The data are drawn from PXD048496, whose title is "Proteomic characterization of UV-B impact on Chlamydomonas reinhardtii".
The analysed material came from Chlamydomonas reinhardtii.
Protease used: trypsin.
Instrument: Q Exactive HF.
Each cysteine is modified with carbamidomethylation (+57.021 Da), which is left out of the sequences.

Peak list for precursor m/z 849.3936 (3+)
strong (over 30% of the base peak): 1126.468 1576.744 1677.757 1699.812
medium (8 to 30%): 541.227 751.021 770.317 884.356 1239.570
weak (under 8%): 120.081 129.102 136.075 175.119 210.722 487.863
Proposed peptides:
1. EGEM(+15.99)KTEYPIIIGGQNFGCGSSR [0.90]
Modifications: oxidation on M4; Theoretical neutral mass: 2545.1577 Da; Error: +0.5 ppm; Share of listed intensity explained: 44%; Bonds covered: 6 of 22; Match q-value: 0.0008; Protein's organism: Chlamydomonas reinhardtii
Ion assignments: 175.12: y1+, 770.32: y7+, 884.36: y8+, 1126.47: y11+, 1239.57: y12+, 541.23: b9++, 120.08: imm(F), 136.08: imm(Y)